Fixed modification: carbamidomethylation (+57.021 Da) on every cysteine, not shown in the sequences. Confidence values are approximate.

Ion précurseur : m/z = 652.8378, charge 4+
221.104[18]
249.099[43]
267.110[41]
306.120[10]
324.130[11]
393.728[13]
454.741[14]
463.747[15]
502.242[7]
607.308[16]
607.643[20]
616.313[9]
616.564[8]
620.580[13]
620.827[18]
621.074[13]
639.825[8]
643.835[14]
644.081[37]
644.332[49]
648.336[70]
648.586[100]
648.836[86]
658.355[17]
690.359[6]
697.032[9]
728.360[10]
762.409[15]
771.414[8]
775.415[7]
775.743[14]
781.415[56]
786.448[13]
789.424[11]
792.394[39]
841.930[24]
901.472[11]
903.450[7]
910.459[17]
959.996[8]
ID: EHGPVGLVHVGAHTNTTDKPREEK
Confidence in the match: 90%
Mods: none
Formula: C111H178N36O37
Theoretical neutral mass: 2607.3154 Da
Bonds covered: 12 of 23
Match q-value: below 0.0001
Protein match: Guanidino acid hydrolase, mitochondrial (Agmat, A2AS89)
Species: Mus musculus
Measured neutral mass: 2607.322 Da
Order taken from the database: P4-V5, G6-L7, G11-A12, H13-T17, P20-K24
Peak annotations: [(658.355, "y5"), (786.448, "y6"), (393.728, "y6^2"), (901.472, "y7"), (728.360, "y12^2"), (792.394, "y14^2"), (841.930, "y15^2"), (910.459, "y16^2"), (607.308, "y16^3"), (959.996, "y17^2"), (697.032, "y19^3"), (762.409, "y21^3"), (781.415, "y22^3"), (620.580, "y23^4"), (267.110, "b2"), (324.130, "b3"), (690.359, "b7"), (789.424, "b8"), (463.747, "b9^2"), (249.099, "b2-H2O"), (306.120, "b3-H2O"), (502.242, "b5-H2O"), (771.414, "b8-H2O"), (454.741, "b9-H2O^2"), (648.336, "prec-H2O^4"), (648.586, "prec-NH3^4"), (607.643, "y16^3 isotope"), (620.827, "y23^4 isotope"), (621.074, "y23^4 2nd isotope"), (648.836, "prec-NH3^4 isotope")]

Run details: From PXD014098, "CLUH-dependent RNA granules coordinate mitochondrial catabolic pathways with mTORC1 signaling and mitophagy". The sample comes from Mus musculus. The digest was prepared with trypsin. Spectra from Q Exactive, fragmentation method HCD.